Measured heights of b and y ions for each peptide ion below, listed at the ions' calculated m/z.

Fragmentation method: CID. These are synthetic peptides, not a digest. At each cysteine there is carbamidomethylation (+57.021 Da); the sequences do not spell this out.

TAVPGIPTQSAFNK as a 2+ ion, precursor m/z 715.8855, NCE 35
  580.309: 100.0% "y11^2"
  892.452: 17.0% "y8"
  1159.611: 13.0% "y11"
  539.319: 9.0% "b6"
  629.843: 8.0% "y12^2"
  272.160: 2.0% "b3"
  694.352: 2.0% "y6"
  369.213: 1.0% "b4"
  1062.558: 1.0% "y10"

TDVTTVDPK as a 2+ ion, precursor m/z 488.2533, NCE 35
  660.356: 100.0% "y6"
  759.425: 89.0% "y7"
  244.166: 65.0% "y2"
  732.341: 55.0% "b7"
  217.082: 37.0% "b2"
  559.309: 35.0% "y5"
  316.150: 29.0% "b3"
  417.198: 26.0% "b4"
  359.193: 20.0% "y3"
  458.261: 19.0% "y4"
  617.314: 10.0% "b6"
  380.216: 9.0% "y7^2"
  518.246: 6.0% "b5"
  874.452: 3.0% "y8"
  147.113: 2.0% "y1"
  437.729: 2.0% "y8^2"

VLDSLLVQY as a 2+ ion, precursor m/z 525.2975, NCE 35
  641.387: 100.0% "b6"
  409.208: 87.0% "y3"
  868.514: 72.0% "b8"
  740.455: 68.0% "b7"
  310.140: 67.0% "y2"
  182.081: 40.0% "y1"
  722.408: 11.0% "y6"
  415.219: 8.0% "b4"
  328.187: 7.0% "b3"
  213.160: 6.0% "b2"
  635.376: 6.0% "y5"
  837.435: 4.0% "y7"

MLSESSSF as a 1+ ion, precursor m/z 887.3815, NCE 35
  643.257: 100.0% "y6"
  722.303: 87.1% "b7"
  635.271: 64.5% "b6"
  548.238: 62.9% "b5"
  461.206: 45.2% "b4"
  556.225: 29.0% "y5"
  756.341: 17.7% "y7"
  427.182: 14.5% "y4"
  332.164: 9.7% "b3"
  340.150: 6.5% "y3"
  253.118: 1.6% "y2"

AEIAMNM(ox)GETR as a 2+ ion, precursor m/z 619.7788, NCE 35
  519.739: 100.0% "y9^2"
  925.387: 73.6% "y8"
  854.349: 48.6% "y7"
  723.309: 34.7% "y6"
  462.231: 31.9% "y4"
  276.167: 20.8% "y2"
  314.171: 19.4% "b3"
  963.391: 18.1% "b9"
  463.197: 15.3% "y8^2"
  777.327: 15.3% "b7"
  1038.471: 15.3% "y9"
  385.208: 12.5% "b4"
  516.249: 12.5% "b5"
  584.260: 12.5% "y10^2"
  201.087: 11.1% "b2"
  427.678: 9.7% "y7^2"
  405.209: 6.9% "y3"
  1064.439: 6.9% "b10"
  305.137: 5.6% "y5^2"
  609.266: 5.6% "y5"
  175.119: 2.8% "y1"
  834.348: 2.8% "b8"
  362.158: 1.4% "y6^2"

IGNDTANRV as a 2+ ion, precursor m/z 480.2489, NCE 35
  560.315: 100.0% "y5"
  459.267: 96.5% "y4"
  400.183: 77.6% "b4"
  846.406: 60.4% "y8"
  388.230: 55.2% "y3"
  675.342: 51.7% "y6"
  789.385: 48.3% "y7"
  395.196: 37.9% "y7^2"
  421.709: 31.0% "b8^2"
  285.156: 17.2% "b3"
  171.113: 15.5% "b2"
  501.230: 15.5% "b5"
  274.187: 13.8% "y2"
  423.707: 12.1% "y8^2"
  230.137: 10.3% "y4^2"
  572.267: 8.6% "b6"
  686.310: 3.4% "b7"
  338.175: 1.7% "y6^2"

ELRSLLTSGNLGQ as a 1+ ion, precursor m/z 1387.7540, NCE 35
  1258.711: 100.0% "y12"
  1241.685: 65.0% "b12"
  1184.663: 7.0% "b11"
  1071.579: 6.0% "b10"
  1145.627: 6.0% "y11"
  900.515: 4.0% "b8"
  957.536: 4.0% "b9"
  486.267: 2.0% "b4"
  676.326: 2.0% "y7"
  712.435: 2.0% "b6"
  789.410: 2.0% "y8"
  813.483: 2.0% "b7"
  989.526: 2.0% "y10"
  575.278: 1.0% "y6"